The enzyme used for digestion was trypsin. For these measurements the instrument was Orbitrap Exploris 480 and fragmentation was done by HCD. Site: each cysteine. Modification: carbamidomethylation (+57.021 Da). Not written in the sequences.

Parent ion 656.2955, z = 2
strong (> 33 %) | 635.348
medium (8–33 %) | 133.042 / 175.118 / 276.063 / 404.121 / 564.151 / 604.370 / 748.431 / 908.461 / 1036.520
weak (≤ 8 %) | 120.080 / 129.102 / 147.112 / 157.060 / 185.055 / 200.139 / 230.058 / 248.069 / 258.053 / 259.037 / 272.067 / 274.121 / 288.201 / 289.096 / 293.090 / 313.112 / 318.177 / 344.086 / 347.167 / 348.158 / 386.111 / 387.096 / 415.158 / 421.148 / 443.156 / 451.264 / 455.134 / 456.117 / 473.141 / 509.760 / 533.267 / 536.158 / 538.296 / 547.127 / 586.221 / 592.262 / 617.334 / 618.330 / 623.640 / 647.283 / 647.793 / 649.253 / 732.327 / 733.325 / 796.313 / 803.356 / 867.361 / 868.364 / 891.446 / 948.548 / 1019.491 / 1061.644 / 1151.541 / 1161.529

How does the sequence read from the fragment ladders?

Precursor m/z = 656.2955, charge = 2+, neutral mass = 1310.576 Da.

y series, read from the C-terminus, starting from water plus a proton (19.018):
y1 175.118: +156.100 = R
y2 288.201: +113.083 = L/I
y3 451.264: +163.063 = Y
y4 538.296: +87.032 = S
y5 635.348: +97.052 = P
y6 748.431: +113.083 = L/I
y7 908.461: +160.030 = C(+57.02)
y8 1036.520: +128.059 = Q
y9 1151.541: +115.021 = D
Subtracting the last y ion from MH+: 160.04 = C(+57.02)

The b-ion series, read from the N-terminus, with a start of 1.007 (one proton):
b2 276.063: +275.056 = perhaps C(+57.02) + D (order unknown)
b3 404.121: +128.058 = Q
b4 564.151: +160.030 = C(+57.02)

The peptide assignment is CDQCLPSYLR, for which the calculated mass is 1310.575 Da. The masses do not tell L from I, so that choice is not read from the ladders.

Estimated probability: 0.99
Ions assigned: 133.042 = a1; 175.118 = y1; 248.069 = a2; 258.053 = b2-H2O; 274.121 = internal CL; 276.063 = b2; 288.201 = y2; 289.096 = internal QC; 318.177 = y5^2; 386.111 = b3-H2O; 387.096 = b3-NH3; 404.121 = b3; 451.264 = y3; 509.760 = y8-H2O^2; 536.158 = a4; 538.296 = y4; 547.127 = b4-NH3; 564.151 = b4; 617.334 = y5-H2O; 635.348 = y5; 647.283 = prec-H2O^2; 748.431 = y6; 908.461 = y7; 1019.491 = y8-NH3; 1036.520 = y8; 1151.541 = y9